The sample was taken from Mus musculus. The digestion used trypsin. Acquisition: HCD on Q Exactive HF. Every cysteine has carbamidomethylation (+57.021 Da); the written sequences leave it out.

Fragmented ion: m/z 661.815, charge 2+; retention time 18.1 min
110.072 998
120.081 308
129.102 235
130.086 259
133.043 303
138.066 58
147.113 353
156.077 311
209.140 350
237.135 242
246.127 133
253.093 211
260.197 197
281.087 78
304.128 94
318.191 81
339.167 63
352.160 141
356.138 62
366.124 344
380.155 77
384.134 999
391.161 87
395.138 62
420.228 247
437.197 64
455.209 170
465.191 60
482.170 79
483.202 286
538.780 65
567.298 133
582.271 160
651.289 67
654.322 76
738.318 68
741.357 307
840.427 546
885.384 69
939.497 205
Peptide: MDHVVSSFCIK
Match confidence: confident, 99%
Other candidates: none in contention
Elemental formula: C57H91N15O17S2
Intensity explained: 87%
Bonds covered: 9 of 10
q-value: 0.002
Measured neutral mass: 1321.615 Da
Order taken from the database: M1-D2
Peak identities: 110.072 = H immonium; 120.081 = F immonium; 129.102 = y1-H2O; 130.086 = y1-NH3; 133.043 = C(cam) immonium; 147.113 = y1; 209.140 = int. HV-CO; 237.135 = int. HV; 253.093 = int. DH; 260.197 = y2; 352.160 = int. DHV; 356.138 = a3; 366.124 = b3-H2O; 384.134 = b3; 395.138 = int. SFC; 420.228 = y3; 455.209 = a4; 465.191 = b4-H2O; 482.170 = int. SSFC; 483.202 = b4; 538.780 = y9 2+; 567.298 = y4; 582.271 = b5; 651.289 = b6-H2O; 654.322 = y5; 738.318 = b7-H2O; 741.357 = y6; 840.427 = y7; 939.497 = y8